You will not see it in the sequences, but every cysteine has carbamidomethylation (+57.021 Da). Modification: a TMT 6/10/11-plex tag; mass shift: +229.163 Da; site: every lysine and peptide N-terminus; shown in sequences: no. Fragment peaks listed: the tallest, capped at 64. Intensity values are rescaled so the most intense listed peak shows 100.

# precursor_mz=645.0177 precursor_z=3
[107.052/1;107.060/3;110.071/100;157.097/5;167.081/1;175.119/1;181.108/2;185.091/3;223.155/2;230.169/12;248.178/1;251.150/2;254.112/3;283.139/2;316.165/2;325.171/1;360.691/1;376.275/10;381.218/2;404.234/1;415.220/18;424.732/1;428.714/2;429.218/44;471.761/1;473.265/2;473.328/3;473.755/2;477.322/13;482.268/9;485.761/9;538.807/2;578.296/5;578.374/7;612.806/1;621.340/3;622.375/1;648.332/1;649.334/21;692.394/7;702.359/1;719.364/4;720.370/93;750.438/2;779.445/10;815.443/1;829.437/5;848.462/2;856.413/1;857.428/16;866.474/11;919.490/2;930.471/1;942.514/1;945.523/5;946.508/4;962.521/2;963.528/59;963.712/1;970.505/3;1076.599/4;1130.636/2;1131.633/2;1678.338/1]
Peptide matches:
* SSSSAAHLPSSNTTK, probability 99%
Chemical formula: C75[13C]8H139N21[15N]2O29
Precursor mass error: -0.3 ppm
Intensity explained: 86%
Backbone bonds with an ion: 11 of 14
Source protein: non-specific serine/threonine protein kinase (NRK, A0A8V0YFH4)
Position in protein: 536-550
Species: Gallus gallus
Observed mass: 1932.031 Da
Fragment annotation: 110.071 = imm(H); 720.370 = b6; 963.528 = y7; 429.218 = b7++; 649.334 = b5; 857.428 = b7; 477.322 = y2; 230.169 = whole tag; 866.474 = y6; 376.275 = y1; 779.445 = y5; 482.268 = y7++; 485.761 = b8++; 578.374 = y3; 829.437 = a7; 578.296 = b4; 157.097 = internal PS-CO; 945.523 = y7-H2O; 946.508 = y7-NH3; 970.505 = b8; 621.340 = a5; 185.091 = internal PS; 251.150 = internal HL; 223.155 = internal HL-CO; 538.807 = y8++; 381.218 = y5-H2O++; 848.462 = y6-H2O; 473.755 = y7-NH3++; 942.514 = a8; 424.732 = y6-H2O++; 702.359 = b6-H2O; 167.081 = internal PS-H2O; 404.234 = b2

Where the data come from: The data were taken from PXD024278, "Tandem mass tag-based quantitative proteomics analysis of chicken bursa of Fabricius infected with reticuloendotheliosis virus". The material is from Gallus gallus. Bursa ground in liquid nitrogen, TCA/acetone precipitation, SDS lysis, trypsin digestion, TMT labelling and pooling, high-pH reversed-phase fractionation into 6 fractions; nanoLC (EASY-nLC 1000) Q Exactive Plus DDA. Conditions of this sample: strain: specific-pathogen-free chicken; material: bursa of Fabricius; fraction: 5. Peptides were generated by digestion with trypsin. Instrument: Q Exactive Plus, HCD.